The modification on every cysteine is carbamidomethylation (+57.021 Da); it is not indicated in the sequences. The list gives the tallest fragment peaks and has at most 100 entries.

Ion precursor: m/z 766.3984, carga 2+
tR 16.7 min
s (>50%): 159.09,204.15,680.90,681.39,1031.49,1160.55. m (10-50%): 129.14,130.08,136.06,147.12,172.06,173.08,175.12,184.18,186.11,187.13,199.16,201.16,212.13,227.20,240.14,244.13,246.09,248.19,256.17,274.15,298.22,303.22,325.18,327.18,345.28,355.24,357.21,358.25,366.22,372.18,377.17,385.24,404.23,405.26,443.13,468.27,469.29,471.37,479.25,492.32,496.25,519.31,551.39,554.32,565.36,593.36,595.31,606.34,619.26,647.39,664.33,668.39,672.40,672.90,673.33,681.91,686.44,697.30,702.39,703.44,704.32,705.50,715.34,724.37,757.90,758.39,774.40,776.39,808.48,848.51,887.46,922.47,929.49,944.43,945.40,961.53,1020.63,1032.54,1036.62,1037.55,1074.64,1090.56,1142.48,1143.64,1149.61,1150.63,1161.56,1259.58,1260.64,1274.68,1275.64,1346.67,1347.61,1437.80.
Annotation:
mz,ion
129.14,y(1)-H2O
147.12,y(1)
240.14,b(2)-H2O
492.32,y(4)
554.32,b(5)-NH3
606.34,y(5)
702.39,y(12)++ or y(6)-NH3
848.51,y(7)
944.43,y(8)-NH3
945.40,y(8)-NH3 isotope
961.53,y(8)
1074.64,y(9)
1274.68,y(11)
1275.64,y(11) isotope
Sequence: KEEAIIEINSEEK (90%)
Chemical formula: C65H110N16O26
Theoretical neutral mass: 1530.7777 Da
Precursor error: +3.0 ppm
Intensity explained: 12%
Bond coverage: 7 of 12
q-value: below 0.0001
From protein: Phosphate uptake regulator, PhoU (Nmar_1604, A9A622)
Location: 62-74
Measured neutral mass: 1530.782 Da
Order not fixed by the main ion series: K1-E2, E3-A4, E7-I8, S10-E12

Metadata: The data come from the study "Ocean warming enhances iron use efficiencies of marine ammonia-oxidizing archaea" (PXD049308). Species sampled: Nitrosopumilus maritimus SCM1. Sample details: strain: SCM1; material: whole cells; medium: trace metal clean medium with 1 mM ammonia. Digest: trypsin. The instrument in this experiment was Orbitrap Fusion. Low-resolution MS/MS; allow 0.5 m/z on fragment masses.